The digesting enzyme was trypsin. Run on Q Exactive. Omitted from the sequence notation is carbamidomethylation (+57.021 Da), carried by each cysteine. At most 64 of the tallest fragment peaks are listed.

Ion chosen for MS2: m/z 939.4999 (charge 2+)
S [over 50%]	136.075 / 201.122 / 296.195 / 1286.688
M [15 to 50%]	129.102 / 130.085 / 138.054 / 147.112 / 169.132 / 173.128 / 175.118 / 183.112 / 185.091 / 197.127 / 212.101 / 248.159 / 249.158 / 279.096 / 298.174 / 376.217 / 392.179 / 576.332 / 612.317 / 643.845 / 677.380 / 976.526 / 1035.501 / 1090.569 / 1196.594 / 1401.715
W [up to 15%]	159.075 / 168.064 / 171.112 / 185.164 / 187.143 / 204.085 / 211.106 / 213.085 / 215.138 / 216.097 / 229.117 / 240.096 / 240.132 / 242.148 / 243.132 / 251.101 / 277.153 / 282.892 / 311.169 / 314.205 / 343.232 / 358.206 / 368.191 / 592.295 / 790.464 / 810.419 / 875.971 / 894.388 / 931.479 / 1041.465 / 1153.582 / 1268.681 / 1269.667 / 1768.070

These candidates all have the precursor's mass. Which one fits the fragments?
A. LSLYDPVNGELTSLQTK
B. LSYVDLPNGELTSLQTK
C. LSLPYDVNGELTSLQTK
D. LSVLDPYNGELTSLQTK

LSLYDPVNGELTSLQTK, labeled A. Ion matches (b and y): 14 for A, 9 for B, 10 for C and 9 for D.

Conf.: 0.99
Peak identities:
129.102: y1-H2O
130.085: y1-NH3
136.075: immonium Y
147.112: y1
169.132: int(PV-CO)
173.128: a2
183.112: b2-H2O
185.091: int(DP-CO)
187.143: int(LT-CO)
197.127: int(PV)
201.122: b2
213.085: int(DP)
215.138: int(LT)
242.148: int(LQ)
243.132: int(EL)
248.159: y2
249.158: int(LY-CO)
251.101: int(YD-CO)
277.153: int(LY)
279.096: int(YD)
296.195: b3-H2O
311.169: int(PVN)
314.205: b3
358.206: y3-H2O
368.191: int(PVNG)
376.217: y3
392.179: int(LYD)
576.332: y5
592.295: b5
643.845: y12++
677.380: y6
790.464: y7
976.526: y9
1090.569: y10
1268.681: y12-H2O
1269.667: y12-NH3
1286.688: y12
1401.715: y13